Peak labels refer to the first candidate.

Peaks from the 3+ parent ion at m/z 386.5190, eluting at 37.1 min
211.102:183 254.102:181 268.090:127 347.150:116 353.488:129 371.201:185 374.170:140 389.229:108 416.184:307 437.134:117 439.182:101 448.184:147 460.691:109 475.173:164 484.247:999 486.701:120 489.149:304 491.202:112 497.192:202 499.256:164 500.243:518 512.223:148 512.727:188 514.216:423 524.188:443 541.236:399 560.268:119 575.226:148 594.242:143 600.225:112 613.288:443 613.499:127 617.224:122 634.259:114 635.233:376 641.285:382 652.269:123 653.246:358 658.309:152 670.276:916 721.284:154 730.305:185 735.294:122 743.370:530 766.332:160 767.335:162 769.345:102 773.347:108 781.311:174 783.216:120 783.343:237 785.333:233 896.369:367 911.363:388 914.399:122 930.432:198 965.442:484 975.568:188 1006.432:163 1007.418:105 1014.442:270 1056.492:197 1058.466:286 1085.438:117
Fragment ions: 670.276 is y5+ | 783.343 is y6+ | 930.432 is y7+ | 1058.466 is y8+ | 641.285 is b5+ | 769.345 is b6+ | 371.201 is y3-H2O+ | 500.243 is y4-NH3+ | 652.269 is y5-H2O+ | 653.246 is y5-NH3+ | 766.332 is y6-NH3+ | 613.288 is a5+
Rank 1: VQFLEQQNK plus an aluminium ion in place of three protons (+23.958 Da), site not determined
Confidence in the match: very likely, 90%
Taxon: Homo sapiens
Observed mass: 1156.535 Da

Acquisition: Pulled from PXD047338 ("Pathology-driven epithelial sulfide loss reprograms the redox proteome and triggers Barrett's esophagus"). Sample source (organism): Homo sapiens. Sample conditions: material: esophageal biopsy. Digestion protease: trypsin. Analysis was carried out on timsTOF Pro 2.